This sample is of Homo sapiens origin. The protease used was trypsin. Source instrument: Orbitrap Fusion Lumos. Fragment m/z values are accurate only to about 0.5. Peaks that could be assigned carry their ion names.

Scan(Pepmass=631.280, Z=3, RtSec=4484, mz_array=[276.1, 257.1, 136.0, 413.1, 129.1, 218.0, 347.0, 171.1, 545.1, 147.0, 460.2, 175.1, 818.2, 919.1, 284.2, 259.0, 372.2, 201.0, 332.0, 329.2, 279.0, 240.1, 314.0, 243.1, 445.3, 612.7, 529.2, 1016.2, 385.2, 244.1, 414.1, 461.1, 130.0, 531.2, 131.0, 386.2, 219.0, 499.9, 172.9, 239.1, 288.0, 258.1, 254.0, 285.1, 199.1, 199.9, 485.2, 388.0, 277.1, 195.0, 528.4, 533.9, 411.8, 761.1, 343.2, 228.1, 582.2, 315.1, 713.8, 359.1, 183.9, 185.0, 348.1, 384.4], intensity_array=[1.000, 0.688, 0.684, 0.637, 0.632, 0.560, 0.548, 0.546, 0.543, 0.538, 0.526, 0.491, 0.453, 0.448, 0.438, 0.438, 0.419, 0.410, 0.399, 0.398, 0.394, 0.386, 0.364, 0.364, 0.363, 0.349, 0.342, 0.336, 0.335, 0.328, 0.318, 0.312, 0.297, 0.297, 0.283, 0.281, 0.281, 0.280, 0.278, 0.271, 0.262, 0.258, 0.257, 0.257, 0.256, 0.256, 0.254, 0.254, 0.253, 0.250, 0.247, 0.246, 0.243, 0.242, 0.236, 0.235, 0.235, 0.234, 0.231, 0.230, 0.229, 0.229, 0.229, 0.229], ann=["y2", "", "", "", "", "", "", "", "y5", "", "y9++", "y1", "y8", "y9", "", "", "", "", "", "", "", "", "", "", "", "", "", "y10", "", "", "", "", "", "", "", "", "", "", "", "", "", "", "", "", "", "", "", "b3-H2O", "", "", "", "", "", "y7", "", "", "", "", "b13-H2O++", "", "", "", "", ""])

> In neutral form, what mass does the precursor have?
Take the m/z, subtract 1.00728, multiply what remains by 3, and you get 1890.818 Da.

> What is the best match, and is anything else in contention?
EM(+15.99)EEELVPTGSEPGDTR
Chance of being right: 0.99

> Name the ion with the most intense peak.
Ion: y2. m/z: 276.1. Corresponds to the last 2 residues (TR), charge 1+.

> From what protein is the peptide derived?
182 kDa tankyrase-1-binding protein (TNKS1BP1, Q9C0C2), residues 19 to 35.

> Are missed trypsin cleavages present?
None were missed.

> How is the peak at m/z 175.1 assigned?
m/z 175.1 is labelled y1, which refers to the last residue (R), charge 1+.